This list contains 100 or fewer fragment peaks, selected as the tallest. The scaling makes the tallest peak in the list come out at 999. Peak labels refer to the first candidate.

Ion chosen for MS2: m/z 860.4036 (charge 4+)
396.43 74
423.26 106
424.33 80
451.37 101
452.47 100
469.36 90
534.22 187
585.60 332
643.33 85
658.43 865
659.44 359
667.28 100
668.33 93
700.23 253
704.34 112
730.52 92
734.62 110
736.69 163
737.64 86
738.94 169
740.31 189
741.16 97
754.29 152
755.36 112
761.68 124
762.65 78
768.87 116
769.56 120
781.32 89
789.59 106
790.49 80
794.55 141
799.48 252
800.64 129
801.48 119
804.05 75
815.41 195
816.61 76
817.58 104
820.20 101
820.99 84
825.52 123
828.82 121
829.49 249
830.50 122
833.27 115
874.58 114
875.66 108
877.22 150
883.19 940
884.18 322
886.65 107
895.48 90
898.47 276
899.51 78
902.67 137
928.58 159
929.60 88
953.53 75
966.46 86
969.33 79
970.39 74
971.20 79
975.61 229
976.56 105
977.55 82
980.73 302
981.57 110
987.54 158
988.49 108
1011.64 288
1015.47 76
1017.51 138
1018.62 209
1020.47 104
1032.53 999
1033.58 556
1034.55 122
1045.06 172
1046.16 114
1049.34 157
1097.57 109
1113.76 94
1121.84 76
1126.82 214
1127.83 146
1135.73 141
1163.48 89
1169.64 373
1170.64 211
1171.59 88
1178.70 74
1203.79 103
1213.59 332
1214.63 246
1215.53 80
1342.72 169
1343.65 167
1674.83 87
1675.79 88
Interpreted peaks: [(1032.53, "y9"), (883.19, "b12^2"), (658.43, "y5"), (1033.58, "y9 13C"), (1169.64, "y10"), (659.44, "y5 13C"), (1213.59, "b7"), (585.60, "y10^2"), (980.73, "y18^2"), (1011.64, "b5"), (898.47, "b4"), (799.48, "b3"), (975.61, "y8"), (1126.82, "b17-H2O^2"), (1170.64, "y10 13C"), (1045.06, "b16-H2O^2"), (738.94, "y13^2"), (1342.72, "b8"), (1343.65, "b8 13C"), (1049.34, "y19^2"), (1135.73, "b17^2"), (800.64, "b3 13C"), (825.52, "b11^2"), (789.59, "y14^2"), (976.56, "y8 13C"), (1113.76, "y20^2"), (895.48, "y16^2"), (1675.79, "y15 13C"), (1674.83, "y15"), (899.51, "b4 13C"), (1015.47, "y9-NH3")]
Candidate: (itraq8)-FW(diox)EVISDEHGIDPTGSYHGDSDLQLER, probability 0.85
Elemental formula: C143[13C]7H220N39[15N]O53 | Error: -3.0 ppm | Explained intensity: 51% | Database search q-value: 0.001 | Order taken from the database: F1-E3, S6-D7, G10-I11, G15-Y17, D20-D22, L23-R27

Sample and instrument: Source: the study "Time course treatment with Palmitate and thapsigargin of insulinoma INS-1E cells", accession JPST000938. The analysed material came from Rattus rattus. Experimental condition: material: INS-1E insulinoma cells; strain: INS-1E. Enzyme used for proteolysis: trypsin. Run on LTQ Orbitrap Velos, fragmented with CID. Fragment masses are of low resolution, good to about 0.5 m/z.